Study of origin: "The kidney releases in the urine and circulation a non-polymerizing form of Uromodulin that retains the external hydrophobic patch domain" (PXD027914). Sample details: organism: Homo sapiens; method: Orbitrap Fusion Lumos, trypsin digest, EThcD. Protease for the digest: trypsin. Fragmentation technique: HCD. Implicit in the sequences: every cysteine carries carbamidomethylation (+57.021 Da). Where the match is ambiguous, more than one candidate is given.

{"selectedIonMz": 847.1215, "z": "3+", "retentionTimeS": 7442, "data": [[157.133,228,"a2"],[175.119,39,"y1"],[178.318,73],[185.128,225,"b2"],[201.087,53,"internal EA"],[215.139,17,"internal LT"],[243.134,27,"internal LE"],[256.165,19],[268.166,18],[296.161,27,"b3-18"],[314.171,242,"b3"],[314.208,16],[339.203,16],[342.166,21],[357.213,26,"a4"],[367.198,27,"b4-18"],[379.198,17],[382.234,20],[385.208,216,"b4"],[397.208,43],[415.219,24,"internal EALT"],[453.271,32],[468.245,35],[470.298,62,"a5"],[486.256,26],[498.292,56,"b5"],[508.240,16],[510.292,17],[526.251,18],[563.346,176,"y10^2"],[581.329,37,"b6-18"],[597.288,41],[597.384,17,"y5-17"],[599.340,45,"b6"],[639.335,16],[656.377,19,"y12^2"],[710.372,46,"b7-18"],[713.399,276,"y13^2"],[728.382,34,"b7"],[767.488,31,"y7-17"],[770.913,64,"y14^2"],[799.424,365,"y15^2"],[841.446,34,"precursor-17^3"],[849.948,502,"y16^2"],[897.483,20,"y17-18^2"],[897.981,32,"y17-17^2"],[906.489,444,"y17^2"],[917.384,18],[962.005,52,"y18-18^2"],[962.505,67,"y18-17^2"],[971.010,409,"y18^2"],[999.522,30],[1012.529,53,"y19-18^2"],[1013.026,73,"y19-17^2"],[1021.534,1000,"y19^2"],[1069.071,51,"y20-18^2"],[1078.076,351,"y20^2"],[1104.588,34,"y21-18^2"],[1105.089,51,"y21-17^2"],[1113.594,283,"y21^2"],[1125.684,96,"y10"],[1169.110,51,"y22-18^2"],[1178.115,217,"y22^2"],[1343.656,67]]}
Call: ALEALTELTGDNADQNVGIAVLRR
Match probability: 99%
Modifications: none | Molecular formula: C107H183N33O38 | Monoisotopic mass: 2538.3402 Da | Error: +1.0 ppm | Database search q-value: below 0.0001 | Observed mass: 2538.343 Da | Order taken from the database: A1-L2, A13-D14, Q15-R23